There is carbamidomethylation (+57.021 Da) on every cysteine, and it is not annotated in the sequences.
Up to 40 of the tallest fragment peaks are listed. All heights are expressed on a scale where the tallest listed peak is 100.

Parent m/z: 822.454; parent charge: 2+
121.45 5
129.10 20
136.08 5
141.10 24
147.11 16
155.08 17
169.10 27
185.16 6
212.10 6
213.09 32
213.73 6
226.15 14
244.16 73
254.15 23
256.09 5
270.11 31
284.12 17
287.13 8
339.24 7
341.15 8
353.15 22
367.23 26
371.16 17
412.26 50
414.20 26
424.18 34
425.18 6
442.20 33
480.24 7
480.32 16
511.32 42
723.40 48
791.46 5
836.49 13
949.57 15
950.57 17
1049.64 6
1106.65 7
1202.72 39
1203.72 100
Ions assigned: {"y1": 147.11, "y2": 244.16, "y4": 412.26, "y5": 511.32, "y7": 723.40, "y8": 836.49, "y9": 949.57, "y12": 1202.72, "b2": 169.10, "b3": 284.12, "b4": 341.15, "b5": 442.20, "y1-H2O": 129.10, "y2-H2O": 226.15, "b5-H2O": 424.18, "a2": 141.10, "a5": 414.20, "int(PG)": 155.08, "int(PD)": 213.09, "int(PGV)": 254.15, "int(PDG)": 270.11, "int(PGVI)": 367.23, "int(PDGT)": 371.16, "int(PDVPA)": 480.24, "int(PGVII)": 480.32, "y9 iso1": 950.57}
Top candidate: APDGTPGVIIPDVPAPK (99%)
Mods: none
Calculated monoisotopic mass: 1642.8930 Da
Matched intensity: 78%
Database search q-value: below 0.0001
Order not shown by the fragments: A1-P2, P6-V8, P11-D12, P14-A15

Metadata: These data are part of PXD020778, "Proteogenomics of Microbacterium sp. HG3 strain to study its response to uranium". The biological source of the sample is Microbacterium sp. Recorded for this sample: strain: HG3. Peptides were produced with trypsin as the protease. Which instrument? Q Exactive HF.